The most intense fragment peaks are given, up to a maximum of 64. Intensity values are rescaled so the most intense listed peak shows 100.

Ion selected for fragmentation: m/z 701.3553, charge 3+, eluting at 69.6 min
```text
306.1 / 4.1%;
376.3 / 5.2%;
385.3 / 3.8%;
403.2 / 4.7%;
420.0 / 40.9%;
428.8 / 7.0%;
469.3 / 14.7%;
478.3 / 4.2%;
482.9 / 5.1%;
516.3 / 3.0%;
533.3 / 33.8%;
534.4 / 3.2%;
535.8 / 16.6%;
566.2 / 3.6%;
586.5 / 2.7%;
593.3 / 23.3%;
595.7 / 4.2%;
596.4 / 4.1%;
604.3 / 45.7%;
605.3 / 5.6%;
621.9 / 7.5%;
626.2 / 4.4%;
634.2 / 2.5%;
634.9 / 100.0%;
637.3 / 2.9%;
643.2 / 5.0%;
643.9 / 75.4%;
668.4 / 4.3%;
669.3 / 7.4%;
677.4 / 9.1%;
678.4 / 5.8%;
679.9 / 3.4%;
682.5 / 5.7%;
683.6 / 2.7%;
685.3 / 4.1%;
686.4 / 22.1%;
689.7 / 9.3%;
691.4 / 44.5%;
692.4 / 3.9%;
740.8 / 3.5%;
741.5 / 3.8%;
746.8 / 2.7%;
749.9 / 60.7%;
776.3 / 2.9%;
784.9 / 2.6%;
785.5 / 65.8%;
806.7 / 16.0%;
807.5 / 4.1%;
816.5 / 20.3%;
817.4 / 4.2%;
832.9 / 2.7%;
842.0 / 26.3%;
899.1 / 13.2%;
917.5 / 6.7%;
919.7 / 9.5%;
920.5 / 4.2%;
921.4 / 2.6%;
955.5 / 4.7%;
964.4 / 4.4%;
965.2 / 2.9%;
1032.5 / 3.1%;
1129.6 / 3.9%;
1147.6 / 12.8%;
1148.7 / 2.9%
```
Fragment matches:
306.1,y(2)
403.2,y(3)-NH3
469.3,b(7)-H2O++
478.3,b(7)++
516.3,y(4)-NH3
533.3,y(4)
534.4,y(4) 13C
535.8,b(8)++
593.3,b(9)++
604.3,y(5)
605.3,y(5) 13C
634.9,b(10)-H2O++
637.3,b(4)-H2O
643.9,b(10)++
685.3,y(6)-H2O
686.4,y(6)-NH3
691.4,b(11)-H2O++
749.9,b(12)++
785.5,b(13)++
816.5,y(7)
817.4,y(7) 13C
842.0,b(14)++
899.1,b(15)++
917.5,y(8)
955.5,b(7)
1032.5,y(9)
1129.6,y(10)-H2O
1147.6,y(10)
1148.7,y(10) 13C
Ranking:
1. (+229.16)-HSNSNSVDDTIVALNMR, probability 0.99
Mods: a TMT 6/10/11-plex tag on the N-terminus | Calculated mass: 2101.0425 Da | Matched intensity: 75% | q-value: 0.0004 | Source protein: Nuclear pore complex protein Nup98-Nup96 (NUP98, P52948) | Measured neutral mass: 2101.044 Da | Residues the ladder does not order: H1-V7, I11-V12, M16-R17

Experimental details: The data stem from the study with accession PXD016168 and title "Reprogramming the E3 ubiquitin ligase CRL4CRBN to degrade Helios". Taxon: Homo sapiens. Experimental condition: run type: fraction series; strain: Jurkat; material: cells; health: T-cell acute lymphoblastic leukemia cell line; time: 4 hours; tmt channels: vehicle (DMSO) x3, ALV1 1 µM, ALV2 1 µM; fraction: 2. The sample was digested using trypsin. MS/MS on Orbitrap Fusion Lumos, fragmentation by CID. Low-resolution MS/MS; allow 0.5 m/z on fragment masses.